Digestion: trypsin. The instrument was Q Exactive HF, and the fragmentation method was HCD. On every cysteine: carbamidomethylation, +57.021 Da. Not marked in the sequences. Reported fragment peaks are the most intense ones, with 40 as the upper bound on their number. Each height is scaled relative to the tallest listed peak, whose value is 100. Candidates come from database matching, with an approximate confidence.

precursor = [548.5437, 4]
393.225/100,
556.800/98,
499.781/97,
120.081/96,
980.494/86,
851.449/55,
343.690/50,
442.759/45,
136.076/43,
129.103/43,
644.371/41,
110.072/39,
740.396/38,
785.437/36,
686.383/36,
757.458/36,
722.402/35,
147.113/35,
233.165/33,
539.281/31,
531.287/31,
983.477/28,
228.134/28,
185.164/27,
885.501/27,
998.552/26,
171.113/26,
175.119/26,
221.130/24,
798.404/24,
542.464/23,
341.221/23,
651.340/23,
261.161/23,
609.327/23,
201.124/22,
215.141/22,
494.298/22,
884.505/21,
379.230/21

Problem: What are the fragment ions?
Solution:
  147.11 y1 +K
  494.30 y4 +FIS
  609.33 y5 +D
  722.40 y6 +L
  851.45 y7 +E
  980.49 y8 +E
  686.38 b7
  343.69 b7 2+
  785.44 b8 +V
  393.23 b8 2+
  884.51 b9 +V
  442.76 b9 2+
  998.55 b10 +N
  499.78 b10 2+
  556.80 b11 2+ +N
  129.10 y1-H2O
  531.29 y9-H2O 2+
  201.12 internal-IS
  233.17 internal-FI-CO
  261.16 internal-FI
  110.07 imm. H
  120.08 imm. F

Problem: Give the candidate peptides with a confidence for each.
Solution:
#1 AHGGHLLVVNNVEELDFISK, almost certain, 99%